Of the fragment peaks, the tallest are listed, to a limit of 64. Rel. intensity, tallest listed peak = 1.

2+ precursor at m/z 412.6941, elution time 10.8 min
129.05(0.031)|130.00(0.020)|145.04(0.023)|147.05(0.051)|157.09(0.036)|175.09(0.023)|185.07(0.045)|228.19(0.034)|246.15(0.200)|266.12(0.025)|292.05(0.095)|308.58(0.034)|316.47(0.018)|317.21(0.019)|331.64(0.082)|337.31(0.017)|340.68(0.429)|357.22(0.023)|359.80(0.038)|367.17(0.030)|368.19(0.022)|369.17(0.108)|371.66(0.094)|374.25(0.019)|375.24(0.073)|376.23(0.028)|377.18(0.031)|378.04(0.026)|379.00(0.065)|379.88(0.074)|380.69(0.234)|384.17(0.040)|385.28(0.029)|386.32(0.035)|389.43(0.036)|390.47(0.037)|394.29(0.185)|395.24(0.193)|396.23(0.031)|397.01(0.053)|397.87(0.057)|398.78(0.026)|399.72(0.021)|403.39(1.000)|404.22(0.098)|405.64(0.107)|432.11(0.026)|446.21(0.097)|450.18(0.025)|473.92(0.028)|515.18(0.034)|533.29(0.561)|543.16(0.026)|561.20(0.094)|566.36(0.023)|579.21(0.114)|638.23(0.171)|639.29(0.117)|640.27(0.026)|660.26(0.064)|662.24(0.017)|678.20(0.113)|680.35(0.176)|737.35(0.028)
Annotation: y1 +K 147.05 | y2 +V 246.15 | y3 +E 375.24 | y4 +A 446.21 | y5 +S 533.29 | y6 +M(ox) 680.35 | y6^2+ 340.68 | y7 +G 737.35 | y7^2+ 369.17 | b2 +SG 145.04 | b3 +M(ox) 292.05 | b4 +S 379.00 | b5 +A 450.18 | b6 +E 579.21 | b7 +V 678.20 | y1-H2O 129.05 | y2-H2O 228.19 | y3-H2O 357.22 | y5-H2O 515.18 | y6-H2O^2+ 331.64 | b5-H2O 432.11 | b6-H2O 561.20 | b7-H2O 660.26 | precursor-H2O^2+ 403.39
Peptide: SGM(ox)SAEVK
Conf.: 0.99
Mods: oxidation on M3
Molecular formula: C32H57N9O14S
Monoisotopic mass: 823.3746 Da
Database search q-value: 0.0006
Precursor neutral mass: 823.374 Da

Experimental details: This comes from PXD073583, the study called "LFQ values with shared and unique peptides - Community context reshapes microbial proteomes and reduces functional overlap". Sample conditions: medium: YCFA medium. Digest: trypsin. Fragmented by CID. The fragment scans are low resolution (about ±0.5 m/z).